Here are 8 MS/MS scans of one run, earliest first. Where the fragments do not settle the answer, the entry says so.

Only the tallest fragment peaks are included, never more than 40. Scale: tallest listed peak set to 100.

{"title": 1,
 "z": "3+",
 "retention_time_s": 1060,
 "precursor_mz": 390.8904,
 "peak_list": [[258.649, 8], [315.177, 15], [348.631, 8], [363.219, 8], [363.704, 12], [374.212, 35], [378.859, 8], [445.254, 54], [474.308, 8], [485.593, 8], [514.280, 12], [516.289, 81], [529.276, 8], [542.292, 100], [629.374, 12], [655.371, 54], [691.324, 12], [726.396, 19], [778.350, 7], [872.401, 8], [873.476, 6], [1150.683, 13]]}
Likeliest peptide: LGKEVQAAQAR (high)
Protein's organism: Mus musculus
Peak assignments:
y(5)	516.289
y(4)	445.254
b(6)	655.371
y(3)	374.212
y(7)-NH3	726.396
b(7)²⁺	363.704
y(5)²⁺	258.649

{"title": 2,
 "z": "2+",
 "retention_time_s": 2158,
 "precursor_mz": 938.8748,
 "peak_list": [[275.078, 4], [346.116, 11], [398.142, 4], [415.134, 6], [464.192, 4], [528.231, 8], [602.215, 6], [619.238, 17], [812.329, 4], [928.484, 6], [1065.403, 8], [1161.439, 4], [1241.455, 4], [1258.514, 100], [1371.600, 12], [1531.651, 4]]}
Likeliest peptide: C(cam)NAC(cam)LPGYEGQYC(cam)ER (high)
Protein's organism: Mus musculus
Peak assignments:
y(10)	1258.514
b(5)	619.238
y(11)	1371.600
b(3)	346.116
b(9)	1065.403
b(5)-NH3	602.215
b(2)	275.078
y(3)	464.192
y(6)	812.329
y(12)	1531.651

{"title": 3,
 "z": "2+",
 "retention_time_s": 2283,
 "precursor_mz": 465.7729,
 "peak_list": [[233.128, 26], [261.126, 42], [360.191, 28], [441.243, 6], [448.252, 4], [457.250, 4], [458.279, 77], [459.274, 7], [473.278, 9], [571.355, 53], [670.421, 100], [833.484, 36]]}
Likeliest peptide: PYVLPSVR (high)
Peak assignments:
y(6)	670.421
y(4)	458.279
y(5)	571.355
b(2)	261.126
y(7)	833.484
b(3)	360.191
a(2)	233.128
b(4)	473.278
y(4)-NH3	441.243

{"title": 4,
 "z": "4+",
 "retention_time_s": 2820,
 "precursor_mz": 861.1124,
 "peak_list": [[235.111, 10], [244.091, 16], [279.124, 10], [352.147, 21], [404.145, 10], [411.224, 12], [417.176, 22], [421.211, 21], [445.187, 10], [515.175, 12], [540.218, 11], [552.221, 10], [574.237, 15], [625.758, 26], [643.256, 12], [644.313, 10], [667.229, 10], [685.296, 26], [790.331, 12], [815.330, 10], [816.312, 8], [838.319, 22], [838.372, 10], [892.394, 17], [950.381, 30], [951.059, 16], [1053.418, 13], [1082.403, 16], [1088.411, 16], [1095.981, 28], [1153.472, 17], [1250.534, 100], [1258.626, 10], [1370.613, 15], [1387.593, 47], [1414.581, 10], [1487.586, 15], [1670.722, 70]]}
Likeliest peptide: GLNC(cam)EQC(cam)QDFYQDLPWHPAEDGHTHAC(cam)R (high)
Protein's organism: Mus musculus
Peak assignments:
y(11)	1250.534
y(14)	1670.722
y(12)	1387.593
y(12)-H2O²⁺	685.296
y(15)²⁺	892.394
y(10)	1153.472
internal-QD	244.091
b(4)	445.187
y(7)	838.372

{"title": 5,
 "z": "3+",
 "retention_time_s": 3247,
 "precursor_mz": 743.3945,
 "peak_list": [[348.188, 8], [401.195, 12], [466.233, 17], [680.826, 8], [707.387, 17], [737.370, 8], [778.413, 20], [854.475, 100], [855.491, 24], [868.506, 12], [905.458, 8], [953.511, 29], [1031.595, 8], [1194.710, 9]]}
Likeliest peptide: KVGQGVSLVYYQQALQGDFK (low)
Peak assignments:
y(7)	778.413
y(4)	466.233
y(11)²⁺	680.826
b(10)	1031.595

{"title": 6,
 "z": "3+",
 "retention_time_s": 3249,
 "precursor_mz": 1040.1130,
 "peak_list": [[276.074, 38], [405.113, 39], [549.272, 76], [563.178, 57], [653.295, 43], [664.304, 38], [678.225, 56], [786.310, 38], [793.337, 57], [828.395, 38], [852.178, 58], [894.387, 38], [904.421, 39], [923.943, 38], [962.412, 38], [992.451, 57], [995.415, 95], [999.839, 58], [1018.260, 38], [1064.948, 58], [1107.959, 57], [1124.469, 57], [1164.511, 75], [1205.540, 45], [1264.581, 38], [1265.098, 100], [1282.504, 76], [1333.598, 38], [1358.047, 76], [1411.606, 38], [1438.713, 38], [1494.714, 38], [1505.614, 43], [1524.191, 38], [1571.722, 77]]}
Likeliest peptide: C(cam)DEWSIISEGKIEC(cam)ESAETTEDC(cam)IEK (very high)
Peak assignments:
y(4)	549.272
y(20)²⁺	1164.511
y(6)	793.337
y(19)²⁺	1107.959
y(9)	1124.469
b(5)	678.225
b(11)²⁺	653.295
b(3)	405.113
y(5)	664.304
y(13)²⁺	786.310
y(7)	894.387
b(16)²⁺	962.412
y(22)²⁺	1264.581
y(12)	1411.606

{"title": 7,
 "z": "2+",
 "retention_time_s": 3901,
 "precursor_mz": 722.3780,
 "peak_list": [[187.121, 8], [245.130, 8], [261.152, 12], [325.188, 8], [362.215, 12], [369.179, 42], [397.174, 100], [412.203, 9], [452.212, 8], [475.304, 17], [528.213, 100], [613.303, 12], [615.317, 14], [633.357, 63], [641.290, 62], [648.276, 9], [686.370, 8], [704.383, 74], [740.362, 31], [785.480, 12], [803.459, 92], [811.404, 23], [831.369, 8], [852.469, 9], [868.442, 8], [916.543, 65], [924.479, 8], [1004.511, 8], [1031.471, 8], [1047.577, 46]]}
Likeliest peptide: (pyro)-QADVMIVAGTLTNK (high)
Protein's organism: Mus musculus
Peak assignments:
b(5)	528.213
b(4)	397.174
y(8)	803.459
y(7)	704.383
y(9)	916.543
y(6)	633.357
b(6)	641.290
y(10)	1047.577
b(7)	740.362
b(8)	811.404
a(6)	613.303
y(2)	261.152
internal-MI	245.130
y(7)-H2O	686.370

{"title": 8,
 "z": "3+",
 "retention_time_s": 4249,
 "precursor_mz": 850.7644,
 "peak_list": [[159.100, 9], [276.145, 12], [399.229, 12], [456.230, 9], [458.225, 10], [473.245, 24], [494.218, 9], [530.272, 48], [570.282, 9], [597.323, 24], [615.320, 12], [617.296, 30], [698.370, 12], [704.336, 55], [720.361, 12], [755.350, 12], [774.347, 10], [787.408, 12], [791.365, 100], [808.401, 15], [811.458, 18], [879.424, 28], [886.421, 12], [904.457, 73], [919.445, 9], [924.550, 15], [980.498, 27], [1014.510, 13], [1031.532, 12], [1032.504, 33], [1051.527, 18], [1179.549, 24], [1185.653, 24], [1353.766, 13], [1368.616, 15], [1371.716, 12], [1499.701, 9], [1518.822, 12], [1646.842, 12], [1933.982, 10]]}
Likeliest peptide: LLTASELTLDQWFQLSSSGPNSR (high)
Protein's organism: Mus musculus
Peak assignments:
y(8)	791.365
y(9)	904.457
y(7)	704.336
y(5)	530.272
y(10)	1032.504
y(6)	617.296
b(11)	1185.653
y(4)	473.245
b(6)-H2O	597.323
b(8)-H2O	811.458
b(9)-H2O	924.550
y(10)-H2O	1014.510
b(12)	1371.716
b(14)	1646.842
y(9)-H2O	886.421
internal-TLDQ	458.225
y(8)-NH3	774.347
b(17)	1933.982

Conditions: Sampled organism(s): Mus musculus. The study sets up a method to isolate brain capillaries from a single mouse brain for proteomic analysis of the blood-brain barrier. This deposit holds the adult mouse data: brain capillary fractions and whole brain lysates, later compared with neonatal capillary fractions. Brain capillary fractions isolated from single mouse brains and whole brain lysates; trypsin digestion with phase transfer surfactant; nanoLC on TripleTOF, information-dependent acquisition (IDA) and DIA/SWATH for quantification. Cleavage enzyme: trypsin. Spectra were acquired on TripleTOF 5600.